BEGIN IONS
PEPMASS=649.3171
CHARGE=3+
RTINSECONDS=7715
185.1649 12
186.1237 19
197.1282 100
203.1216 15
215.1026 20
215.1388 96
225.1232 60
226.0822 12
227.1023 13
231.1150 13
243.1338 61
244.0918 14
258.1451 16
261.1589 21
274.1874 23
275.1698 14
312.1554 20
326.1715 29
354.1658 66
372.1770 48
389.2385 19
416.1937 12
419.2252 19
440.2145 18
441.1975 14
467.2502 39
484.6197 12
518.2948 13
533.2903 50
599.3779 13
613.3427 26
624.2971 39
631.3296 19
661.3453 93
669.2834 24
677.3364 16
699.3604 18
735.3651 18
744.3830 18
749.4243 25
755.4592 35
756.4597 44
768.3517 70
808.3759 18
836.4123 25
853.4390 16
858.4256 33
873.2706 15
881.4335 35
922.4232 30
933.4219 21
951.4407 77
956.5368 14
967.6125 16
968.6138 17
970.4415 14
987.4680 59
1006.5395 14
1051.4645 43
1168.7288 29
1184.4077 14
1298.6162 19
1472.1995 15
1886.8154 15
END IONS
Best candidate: EIELVDPVENM[+15.9949]GAQMVR (confidence 99%)
Calculated monoisotopic mass: 1944.9285 Da | Precursor error: +0.5 ppm | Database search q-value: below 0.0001 | Organism: Chlorobaculum tepidum | Precursor neutral mass: 1944.929 Da | Stretches of unproven order: E1-I2, L4-D6, P7-V8, G12-A13, Q14-M15, V16-R17
Identified fragments:
274.1874	y2 +VR
533.2903	y4 +QM
661.3453	y6 +GA
808.3759	y7 +M[+15.9949]
922.4232	y8 +N
1051.4645	y9 +E
624.2971	y11++ +PV
243.1338	b2 +EI
372.1770	b3 +E
699.3604	b6 +LVD
744.3830	y7-CH4SO
858.4256	y8-CH4SO
987.4680	y9-CH4SO
1298.6162	y12-CH4SO
225.1232	b2-H2O
354.1658	b3-H2O
467.2502	b4-H2O
215.1388	a2
312.1554	internal-VDP
326.1715	internal-PVE
440.2145	internal-PVEN
441.1975	internal-DPVE

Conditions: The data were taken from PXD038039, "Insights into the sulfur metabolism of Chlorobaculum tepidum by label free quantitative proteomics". The biological source of the sample is Chlorobaculum tepidum TLS. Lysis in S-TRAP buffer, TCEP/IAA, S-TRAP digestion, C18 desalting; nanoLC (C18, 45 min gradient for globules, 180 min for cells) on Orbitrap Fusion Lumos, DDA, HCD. Enzyme used for proteolysis: trypsin. Note that fragmentation was by HCD.